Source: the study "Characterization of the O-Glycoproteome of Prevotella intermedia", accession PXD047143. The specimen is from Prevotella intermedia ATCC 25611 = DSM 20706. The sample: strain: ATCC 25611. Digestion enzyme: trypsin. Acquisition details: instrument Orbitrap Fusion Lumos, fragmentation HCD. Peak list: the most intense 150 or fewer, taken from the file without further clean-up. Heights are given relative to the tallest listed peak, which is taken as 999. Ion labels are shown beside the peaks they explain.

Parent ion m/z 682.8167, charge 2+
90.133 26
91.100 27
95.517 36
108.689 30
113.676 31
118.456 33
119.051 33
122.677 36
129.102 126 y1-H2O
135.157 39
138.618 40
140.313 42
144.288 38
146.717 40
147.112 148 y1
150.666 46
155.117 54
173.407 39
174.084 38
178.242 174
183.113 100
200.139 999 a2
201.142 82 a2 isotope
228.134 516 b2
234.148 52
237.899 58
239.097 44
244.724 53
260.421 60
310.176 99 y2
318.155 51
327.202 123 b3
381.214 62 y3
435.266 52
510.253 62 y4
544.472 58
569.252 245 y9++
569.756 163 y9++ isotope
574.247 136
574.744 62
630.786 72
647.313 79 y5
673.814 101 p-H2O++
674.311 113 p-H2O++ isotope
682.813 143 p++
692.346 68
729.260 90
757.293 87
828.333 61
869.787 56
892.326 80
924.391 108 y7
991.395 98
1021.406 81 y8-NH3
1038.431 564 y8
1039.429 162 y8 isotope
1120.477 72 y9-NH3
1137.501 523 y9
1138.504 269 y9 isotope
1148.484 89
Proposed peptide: NIVNNM[Dioxidation]HEAYK
Reliability: 90%
Modified residues: dioxidation on M6; Mass error: -0.1 ppm; Backbone bonds with an ion: 8 of 10; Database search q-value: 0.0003; Observed mass: 1363.619 Da